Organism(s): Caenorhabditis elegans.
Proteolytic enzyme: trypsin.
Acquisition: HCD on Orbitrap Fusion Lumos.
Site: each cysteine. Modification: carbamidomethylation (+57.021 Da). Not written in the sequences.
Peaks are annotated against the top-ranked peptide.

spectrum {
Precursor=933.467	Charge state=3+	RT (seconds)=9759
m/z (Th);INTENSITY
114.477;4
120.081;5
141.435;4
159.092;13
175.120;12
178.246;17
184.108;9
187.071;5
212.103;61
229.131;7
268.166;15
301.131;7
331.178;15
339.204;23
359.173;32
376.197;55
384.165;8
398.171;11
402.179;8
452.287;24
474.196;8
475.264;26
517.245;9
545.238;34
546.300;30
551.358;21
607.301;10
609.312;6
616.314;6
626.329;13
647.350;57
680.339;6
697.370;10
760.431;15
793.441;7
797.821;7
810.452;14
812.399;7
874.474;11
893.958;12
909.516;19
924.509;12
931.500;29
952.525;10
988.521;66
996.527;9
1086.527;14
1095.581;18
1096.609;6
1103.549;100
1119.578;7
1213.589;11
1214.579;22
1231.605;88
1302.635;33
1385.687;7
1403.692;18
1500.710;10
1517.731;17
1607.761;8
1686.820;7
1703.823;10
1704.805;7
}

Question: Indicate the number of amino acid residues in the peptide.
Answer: Peptide length = 27 residues.

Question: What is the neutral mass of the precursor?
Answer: 2797.379 Da; that is (m/z − 1.00728) times 3.

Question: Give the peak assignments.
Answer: y1+ (175.120) | y3+ (376.197) | y4+ (475.264) | y5+ (546.300) | y6+ (647.350) | y7+ (760.431) | y8+ (874.474) | y9+ (931.500) | y10+ (988.521) | y11+ (1103.549) | y12+ (1231.605) | y12++ (616.314) | y13+ (1302.635) | y14+ (1403.692) | y15+ (1517.731) | y16+ (1703.823) | b2+ (187.071) | b4+ (398.171) | b5+ (545.238) | b8+ (812.399) | b10+ (996.527) | b11+ (1095.581) | y3-NH3+ (359.173) | y4-H2O++ (229.131) | y11-NH3+ (1086.527) | y12-H2O+ (1213.589) | y12-NH3+ (1214.579) | y12-H2O++ (607.301) | y14-H2O+ (1385.687) | y15-NH3+ (1500.710) | a5+ (517.245) | internal PN-CO (184.108) | internal PN (212.103) | internal PGL (268.166) | internal WN (301.131) | internal PGLA (339.204) | internal WNT-H2O (384.165) | internal WNT (402.179) | internal PGLAL (452.287) | internal PGLALV (551.358) | internal PNFPGL (626.329) | immonium F (120.081) | immonium W (159.092)

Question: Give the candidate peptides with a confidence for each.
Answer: DAPNFPGLALVWNTAQN[Deamidated]GGNLTAVSNR
ID confidence: 99%

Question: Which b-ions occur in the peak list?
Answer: b2, b4, b5, b8, b10 and b11.

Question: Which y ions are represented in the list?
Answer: y1, y3, y4, y5, y6, y7, y8, y9, y10, y11, y12, y13, y14, y15 and y16.